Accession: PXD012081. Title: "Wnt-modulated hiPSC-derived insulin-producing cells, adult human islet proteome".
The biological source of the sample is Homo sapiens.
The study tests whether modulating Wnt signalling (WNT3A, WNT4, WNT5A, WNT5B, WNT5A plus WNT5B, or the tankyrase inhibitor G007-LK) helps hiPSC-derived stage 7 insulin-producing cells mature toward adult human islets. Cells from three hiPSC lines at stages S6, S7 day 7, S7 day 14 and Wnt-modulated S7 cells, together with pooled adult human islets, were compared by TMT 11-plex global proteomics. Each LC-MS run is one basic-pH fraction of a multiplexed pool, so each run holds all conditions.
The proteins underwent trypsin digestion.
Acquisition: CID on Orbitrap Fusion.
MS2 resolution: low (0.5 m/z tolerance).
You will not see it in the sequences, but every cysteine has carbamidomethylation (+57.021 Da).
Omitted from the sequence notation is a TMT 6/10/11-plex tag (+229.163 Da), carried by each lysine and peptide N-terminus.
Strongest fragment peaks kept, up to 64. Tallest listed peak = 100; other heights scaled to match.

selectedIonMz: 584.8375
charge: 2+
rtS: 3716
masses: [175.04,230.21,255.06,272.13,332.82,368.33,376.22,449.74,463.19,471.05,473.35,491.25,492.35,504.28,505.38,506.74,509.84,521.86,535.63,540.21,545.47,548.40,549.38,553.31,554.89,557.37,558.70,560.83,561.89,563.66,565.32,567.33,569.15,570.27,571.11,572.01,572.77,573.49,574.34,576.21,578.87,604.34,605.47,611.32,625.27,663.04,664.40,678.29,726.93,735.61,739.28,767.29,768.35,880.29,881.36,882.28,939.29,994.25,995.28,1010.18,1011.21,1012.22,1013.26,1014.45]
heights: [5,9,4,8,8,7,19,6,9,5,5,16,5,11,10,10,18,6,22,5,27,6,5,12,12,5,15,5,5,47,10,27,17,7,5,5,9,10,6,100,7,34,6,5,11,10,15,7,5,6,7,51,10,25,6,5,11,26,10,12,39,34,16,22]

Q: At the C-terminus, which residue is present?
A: Arginine, symbol R.

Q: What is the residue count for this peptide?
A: A total of 8 residues.

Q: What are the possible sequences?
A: GGFLYLNR
How sure: 99%
Also possible: nothing close

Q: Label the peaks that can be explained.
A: 175.04: y(1); 463.19: a(3); 473.35: b(3)-H2O; 491.25: b(3); 492.35: b(3) isotope; 565.32: y(4); 604.34: b(4); 605.47: b(4) isotope; 678.29: y(5); 739.28: a(5); 767.29: b(5); 768.35: b(5) isotope; 880.29: b(6); 881.36: b(6) isotope; 994.25: b(7); 995.28: b(7) isotope